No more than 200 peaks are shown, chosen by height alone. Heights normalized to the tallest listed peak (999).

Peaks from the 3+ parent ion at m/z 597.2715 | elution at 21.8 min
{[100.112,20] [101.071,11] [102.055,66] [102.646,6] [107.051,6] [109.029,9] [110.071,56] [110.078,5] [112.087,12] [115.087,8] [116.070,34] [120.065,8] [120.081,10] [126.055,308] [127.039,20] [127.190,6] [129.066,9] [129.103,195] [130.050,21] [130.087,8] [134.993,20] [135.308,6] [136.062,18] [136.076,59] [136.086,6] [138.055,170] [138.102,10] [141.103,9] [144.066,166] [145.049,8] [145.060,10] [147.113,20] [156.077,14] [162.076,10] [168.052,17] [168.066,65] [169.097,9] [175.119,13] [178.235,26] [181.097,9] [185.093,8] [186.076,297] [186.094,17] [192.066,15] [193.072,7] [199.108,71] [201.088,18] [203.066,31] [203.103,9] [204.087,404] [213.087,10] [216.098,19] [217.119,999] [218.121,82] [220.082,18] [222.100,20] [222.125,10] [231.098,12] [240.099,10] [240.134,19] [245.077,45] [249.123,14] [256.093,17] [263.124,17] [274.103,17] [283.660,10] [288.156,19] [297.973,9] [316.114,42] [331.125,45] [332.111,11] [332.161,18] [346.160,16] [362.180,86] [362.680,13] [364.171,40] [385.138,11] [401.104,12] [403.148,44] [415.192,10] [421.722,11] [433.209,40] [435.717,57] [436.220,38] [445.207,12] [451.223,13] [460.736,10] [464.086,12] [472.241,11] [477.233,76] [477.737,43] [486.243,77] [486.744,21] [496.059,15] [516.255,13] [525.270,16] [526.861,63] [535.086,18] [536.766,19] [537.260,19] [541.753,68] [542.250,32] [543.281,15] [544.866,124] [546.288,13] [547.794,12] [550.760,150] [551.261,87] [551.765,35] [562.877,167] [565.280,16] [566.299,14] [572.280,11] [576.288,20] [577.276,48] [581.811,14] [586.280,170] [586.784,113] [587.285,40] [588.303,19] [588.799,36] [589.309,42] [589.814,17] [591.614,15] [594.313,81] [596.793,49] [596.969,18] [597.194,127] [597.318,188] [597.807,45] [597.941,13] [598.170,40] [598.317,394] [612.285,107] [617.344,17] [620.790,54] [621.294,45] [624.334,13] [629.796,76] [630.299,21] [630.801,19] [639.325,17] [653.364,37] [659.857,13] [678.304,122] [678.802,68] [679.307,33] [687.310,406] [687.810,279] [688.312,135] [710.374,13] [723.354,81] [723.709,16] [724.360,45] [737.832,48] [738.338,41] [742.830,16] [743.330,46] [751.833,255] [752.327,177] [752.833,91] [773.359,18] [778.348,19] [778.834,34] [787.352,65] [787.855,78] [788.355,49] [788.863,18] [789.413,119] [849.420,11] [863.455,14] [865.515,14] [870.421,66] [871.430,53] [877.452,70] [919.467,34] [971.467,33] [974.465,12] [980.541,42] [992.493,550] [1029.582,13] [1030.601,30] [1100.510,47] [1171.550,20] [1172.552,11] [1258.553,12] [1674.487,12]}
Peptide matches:
#1 VRNSHEFTEASDEAPT - almost certain
Elemental formula: C74H112N22O30 | Calculated mass: 1788.7915 Da | Backbone bonds with an ion: 11 of 15 | Taxon: Diaphorina citri | Residues the ladder does not order: V1-H5
Fragment ions: 102.055 is y(1)-H2O; 110.071 is imm H; 112.087 is imm R-NH3; 120.065 is y(1); 120.081 is b(2)-NH3^2; 141.103 is internal-AP-CO; 169.097 is internal-AP; 199.108 is y(2)-H2O; 201.088 is internal-EA; 203.066 is internal-SD; 203.103 is internal-TE-CO; 213.087 is internal-TE-H2O; 217.119 is y(2); 218.121 is y(2)+i; 231.098 is internal-TE; 245.077 is internal-DE; 249.123 is internal-FT; 256.093 is internal-ASD-H2O; 274.103 is internal-ASD; 288.156 is y(3); 316.114 is internal-DEA; 332.111 is internal-SDE; 362.180 is b(6)^2; 362.680 is b(6)^2+i; 403.148 is internal-EASD; 435.717 is b(7)^2; 436.220 is b(7)^2+i; 477.233 is b(8)-H2O^2; 477.737 is b(8)-H2O^2+i; 486.243 is b(8)^2; 486.744 is b(8)^2+i; 541.753 is b(9)-H2O^2; 542.250 is b(9)-H2O^2+i; 550.760 is b(9)^2; 551.261 is b(9)^2+i; 551.765 is b(9)^2+2i; 586.280 is b(10)^2; 586.784 is b(10)^2+i; 587.285 is b(10)^2+2i; 594.313 is b(5); 620.790 is b(11)-H2O^2; 621.294 is b(11)-H2O^2+i; 629.796 is b(11)^2; 630.299 is b(11)^2+i; 630.801 is b(11)^2+2i; 678.304 is b(12)-H2O^2; 678.802 is b(12)-H2O^2+i; 679.307 is b(12)-H2O^2+2i; 687.310 is b(12)^2; 687.810 is b(12)^2+i; 688.312 is b(12)^2+2i; 723.354 is b(6); 724.360 is b(6)+i; 742.830 is b(13)-H2O^2; 751.833 is b(13)^2; 778.348 is b(14)-H2O^2; 778.834 is b(14)-NH3^2; 787.352 is b(14)^2; 787.855 is b(14)^2+i; 788.355 is b(14)^2+2i; 788.863 is b(14)^2+3i; 870.421 is b(7); 871.430 is b(7)+i; 971.467 is b(8); 1100.510 is b(9); 1171.550 is b(10); 1172.552 is b(10)+i

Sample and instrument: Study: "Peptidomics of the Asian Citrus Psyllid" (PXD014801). Sample: Diaphorina citri. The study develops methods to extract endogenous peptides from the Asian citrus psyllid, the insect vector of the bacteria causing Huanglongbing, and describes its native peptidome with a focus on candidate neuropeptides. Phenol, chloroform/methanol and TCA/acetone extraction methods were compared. There was no protease digestion in this experiment. Spectra were acquired on Orbitrap Fusion Lumos.